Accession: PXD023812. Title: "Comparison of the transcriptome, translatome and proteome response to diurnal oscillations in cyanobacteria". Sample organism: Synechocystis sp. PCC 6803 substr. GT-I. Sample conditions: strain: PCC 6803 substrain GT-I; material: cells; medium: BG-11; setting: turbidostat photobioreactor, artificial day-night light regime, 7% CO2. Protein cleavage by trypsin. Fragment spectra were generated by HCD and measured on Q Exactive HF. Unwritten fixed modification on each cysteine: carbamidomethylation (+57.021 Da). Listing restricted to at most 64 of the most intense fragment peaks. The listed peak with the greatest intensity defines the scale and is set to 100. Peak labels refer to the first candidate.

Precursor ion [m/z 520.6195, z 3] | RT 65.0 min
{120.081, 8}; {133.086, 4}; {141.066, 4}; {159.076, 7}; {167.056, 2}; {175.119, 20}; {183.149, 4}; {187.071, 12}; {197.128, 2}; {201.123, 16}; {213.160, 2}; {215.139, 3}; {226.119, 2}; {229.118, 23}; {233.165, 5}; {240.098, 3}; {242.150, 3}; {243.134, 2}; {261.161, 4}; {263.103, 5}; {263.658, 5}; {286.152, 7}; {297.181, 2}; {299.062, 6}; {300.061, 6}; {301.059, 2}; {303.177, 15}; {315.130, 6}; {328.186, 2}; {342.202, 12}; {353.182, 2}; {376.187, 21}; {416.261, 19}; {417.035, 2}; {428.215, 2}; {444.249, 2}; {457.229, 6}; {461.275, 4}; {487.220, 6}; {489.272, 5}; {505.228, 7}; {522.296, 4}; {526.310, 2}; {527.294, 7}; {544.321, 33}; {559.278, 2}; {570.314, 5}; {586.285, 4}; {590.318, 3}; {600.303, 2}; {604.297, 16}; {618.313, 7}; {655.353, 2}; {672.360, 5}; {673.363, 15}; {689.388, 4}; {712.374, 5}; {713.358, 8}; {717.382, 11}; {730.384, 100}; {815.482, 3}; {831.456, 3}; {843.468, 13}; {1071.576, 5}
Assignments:
m/z 175.12: y1+
m/z 303.18: y2+
m/z 416.26: y3+
m/z 544.32: y4+
m/z 673.36: y5+
m/z 730.38: y6+
m/z 843.47: y7+
m/z 1071.58: y9+
m/z 229.12: b2+
m/z 342.20: b3+
m/z 489.27: b4+
m/z 604.30: b5+
m/z 717.38: b6+
m/z 286.15: y2-NH3+
m/z 526.31: y4-H2O+
m/z 527.29: y4-NH3+
m/z 655.35: y5-H2O+
m/z 712.37: y6-H2O+
m/z 713.36: y6-NH3+
m/z 586.29: b5-H2O+
m/z 201.12: a2+
m/z 461.28: a4+
m/z 689.39: a6+
m/z 159.08: int GE-CO
m/z 187.07: int GE
m/z 215.14: int EL-CO
m/z 233.17: int LF-CO
m/z 242.15: int QL
m/z 243.13: int EL
m/z 261.16: int LF
m/z 263.10: int FD
m/z 315.13: int GEQ
m/z 376.19: int LFD
m/z 428.22: int LGEQ
m/z 505.23: int ELFD
m/z 120.08: immonium F
Hits:
1) VELFDLLGEQLQR (prob. 99%)
Modified residues: none; Calculated mass: 1558.8355 Da; Precursor mass error: +0.7 ppm; Cleavages seen: 11 of 12; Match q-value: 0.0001; Species: Synechocystis sp.; Stretches of unproven order: V1-E2